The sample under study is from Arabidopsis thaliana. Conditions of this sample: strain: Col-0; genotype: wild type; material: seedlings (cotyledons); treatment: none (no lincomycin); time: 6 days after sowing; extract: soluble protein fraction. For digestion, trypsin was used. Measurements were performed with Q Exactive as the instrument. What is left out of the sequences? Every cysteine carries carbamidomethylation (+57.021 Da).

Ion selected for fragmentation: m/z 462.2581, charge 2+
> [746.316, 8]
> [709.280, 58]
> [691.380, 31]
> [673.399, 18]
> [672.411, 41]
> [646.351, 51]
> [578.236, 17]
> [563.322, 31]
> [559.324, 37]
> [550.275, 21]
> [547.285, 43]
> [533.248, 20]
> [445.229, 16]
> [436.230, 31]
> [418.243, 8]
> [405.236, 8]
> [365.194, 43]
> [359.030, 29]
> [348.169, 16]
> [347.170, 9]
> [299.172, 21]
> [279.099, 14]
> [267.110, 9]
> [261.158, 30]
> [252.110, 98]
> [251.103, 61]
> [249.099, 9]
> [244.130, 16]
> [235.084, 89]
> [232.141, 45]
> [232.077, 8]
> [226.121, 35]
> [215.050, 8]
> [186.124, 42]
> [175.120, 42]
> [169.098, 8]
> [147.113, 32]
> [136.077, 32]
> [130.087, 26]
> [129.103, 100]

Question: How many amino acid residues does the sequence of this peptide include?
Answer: Its length is 8 residues.

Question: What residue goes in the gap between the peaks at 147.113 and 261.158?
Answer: Peak-to-peak difference 114.045; matches asparagine (N), residue mass 114.043.

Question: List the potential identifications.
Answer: NHLANLNK
Certainty: 99%

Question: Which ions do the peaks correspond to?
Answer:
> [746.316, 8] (?)
> [709.280, 58] (?)
> [691.380, 31] (?)
> [673.399, 18] (?)
> [672.411, 41] (y6)
> [646.351, 51] (?)
> [578.236, 17] (?)
> [563.322, 31] (?)
> [559.324, 37] (y5)
> [550.275, 21] (b5)
> [547.285, 43] (?)
> [533.248, 20] (b5-NH3)
> [445.229, 16] (?)
> [436.230, 31] (b4)
> [418.243, 8] (?)
> [405.236, 8] (y7++)
> [365.194, 43] (b3)
> [359.030, 29] (?)
> [348.169, 16] (b3-NH3)
> [347.170, 9] (?)
> [299.172, 21] (int LAN)
> [279.099, 14] (?)
> [267.110, 9] (?)
> [261.158, 30] (y2)
> [252.110, 98] (b2)
> [251.103, 61] (?)
> [249.099, 9] (?)
> [244.130, 16] (y2-NH3)
> [235.084, 89] (b2-NH3)
> [232.141, 45] (?)
> [232.077, 8] (?)
> [226.121, 35] (?)
> [215.050, 8] (?)
> [186.124, 42] (?)
> [175.120, 42] (?)
> [169.098, 8] (?)
> [147.113, 32] (y1)
> [136.077, 32] (?)
> [130.087, 26] (y1-NH3)
> [129.103, 100] (y1-H2O)

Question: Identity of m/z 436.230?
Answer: At m/z 436.230 the ion is b4, which denotes the first 4 residues (NHLA), charge 1+.

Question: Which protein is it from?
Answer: Eukaryotic translation initiation factor 3 subunit A (TIF3A1, Q9LD55), residues 204 to 211 (not unique: other genes encoding it, 3).

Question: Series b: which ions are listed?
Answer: b2, b3, b4 and b5.

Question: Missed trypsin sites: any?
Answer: None were missed.